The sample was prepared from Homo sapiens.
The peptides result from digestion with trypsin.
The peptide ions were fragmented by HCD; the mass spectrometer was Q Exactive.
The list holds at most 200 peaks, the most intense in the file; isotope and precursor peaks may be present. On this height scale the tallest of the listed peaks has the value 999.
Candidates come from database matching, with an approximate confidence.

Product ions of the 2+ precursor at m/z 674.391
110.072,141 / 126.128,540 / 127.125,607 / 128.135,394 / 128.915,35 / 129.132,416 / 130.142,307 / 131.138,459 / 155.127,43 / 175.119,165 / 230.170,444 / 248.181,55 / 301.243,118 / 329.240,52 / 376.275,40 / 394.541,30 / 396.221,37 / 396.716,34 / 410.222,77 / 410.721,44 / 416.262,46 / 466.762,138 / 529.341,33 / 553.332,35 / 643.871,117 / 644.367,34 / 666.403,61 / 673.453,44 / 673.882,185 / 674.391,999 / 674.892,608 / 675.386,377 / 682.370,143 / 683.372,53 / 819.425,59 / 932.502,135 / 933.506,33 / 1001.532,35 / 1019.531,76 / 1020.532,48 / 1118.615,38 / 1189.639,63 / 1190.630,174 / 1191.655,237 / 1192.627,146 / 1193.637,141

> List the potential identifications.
{"(+229.16)-VSHEHLLQR": 0.99}

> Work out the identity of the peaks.
175.12 [y1 +R] | 416.26 [y3 +LQ] | 529.34 [y4 +L] | 666.40 [y5 +H] | 1019.53 [y8 +SHE] | 329.24 [b1 +(+229.16)-V] | 553.33 [b3 +SH] | 682.37 [b4 +E] | 819.43 [b5 +H] | 410.22 [b5^2] | 932.50 [b6 +L] | 466.76 [b6^2] | 1001.53 [y8-H2O] | 301.24 [a1] | 674.39 [parent^2] | 110.07 [imm(H)] | 230.17 [cleaved tag] | 126.13 [reporter] | 127.13 [reporter] | 128.14 [reporter] | 129.13 [reporter] | 130.14 [reporter] | 131.14 [reporter] | 410.72 [b5^2 iso1] | 674.89 [parent^2 iso1] | 683.37 [b4 iso1] | 933.51 [b6 iso1] | 1020.53 [y8 iso1]

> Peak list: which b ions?
b1, b3, b4, b5 and b6.

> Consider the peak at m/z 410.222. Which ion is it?
m/z 410.222 is labelled b5^2, which refers to the first 5 residues (VSHEH), charge 2+.

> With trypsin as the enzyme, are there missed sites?
Missed cleavages: none.

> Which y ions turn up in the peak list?
y1, y3, y4, y5 and y8.